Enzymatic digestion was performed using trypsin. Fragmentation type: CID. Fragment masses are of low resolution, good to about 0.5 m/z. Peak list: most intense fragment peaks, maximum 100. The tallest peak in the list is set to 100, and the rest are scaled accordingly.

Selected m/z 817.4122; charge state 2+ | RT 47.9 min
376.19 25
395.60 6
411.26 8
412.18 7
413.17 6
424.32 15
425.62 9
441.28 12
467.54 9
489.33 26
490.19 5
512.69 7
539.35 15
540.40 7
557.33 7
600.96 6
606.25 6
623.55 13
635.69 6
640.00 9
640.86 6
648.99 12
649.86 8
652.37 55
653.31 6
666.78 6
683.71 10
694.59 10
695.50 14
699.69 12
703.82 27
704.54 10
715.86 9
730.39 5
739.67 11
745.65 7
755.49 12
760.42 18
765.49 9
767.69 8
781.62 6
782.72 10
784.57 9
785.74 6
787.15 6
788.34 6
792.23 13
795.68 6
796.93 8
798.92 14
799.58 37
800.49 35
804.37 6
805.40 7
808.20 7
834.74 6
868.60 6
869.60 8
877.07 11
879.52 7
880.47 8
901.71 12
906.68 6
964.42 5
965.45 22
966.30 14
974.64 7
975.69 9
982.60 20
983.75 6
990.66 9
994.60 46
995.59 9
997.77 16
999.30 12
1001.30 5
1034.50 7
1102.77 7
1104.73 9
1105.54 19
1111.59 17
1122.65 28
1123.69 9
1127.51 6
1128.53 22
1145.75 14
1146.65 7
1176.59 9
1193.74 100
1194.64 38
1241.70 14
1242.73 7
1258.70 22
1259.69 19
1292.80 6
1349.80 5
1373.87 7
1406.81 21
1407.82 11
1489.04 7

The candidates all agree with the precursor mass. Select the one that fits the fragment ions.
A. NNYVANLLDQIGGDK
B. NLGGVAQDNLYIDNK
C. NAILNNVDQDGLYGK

The peptide is NLGGVAQDNLYIDNK (B). How many b and y ions match? 7 for A, 22 for B and 7 for C.

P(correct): 99%
Peaks accounted for: 376.19 is y3, 424.32 is b5-NH3, 441.28 is b5, 489.33 is y4, 490.19 is y4 M+1, 652.37 is y5, 653.31 is y5 M+1, 755.49 is b8, 765.49 is y6, 869.60 is b9, 879.52 is y7, 982.60 is b10, 983.75 is b10 M+1, 994.60 is y8, 995.59 is y8 M+1, 1122.65 is y9, 1123.69 is y9 M+1, 1128.53 is b11-NH3, 1145.75 is b11, 1146.65 is b11 M+1, 1193.74 is y10, 1194.64 is y10 M+1, 1241.70 is b12-NH3, 1242.73 is b12-NH3 M+1, 1258.70 is b12, 1259.69 is b12 M+1, 1292.80 is y11, 1349.80 is y12, 1373.87 is b13, 1406.81 is y13, 1407.82 is y13 M+1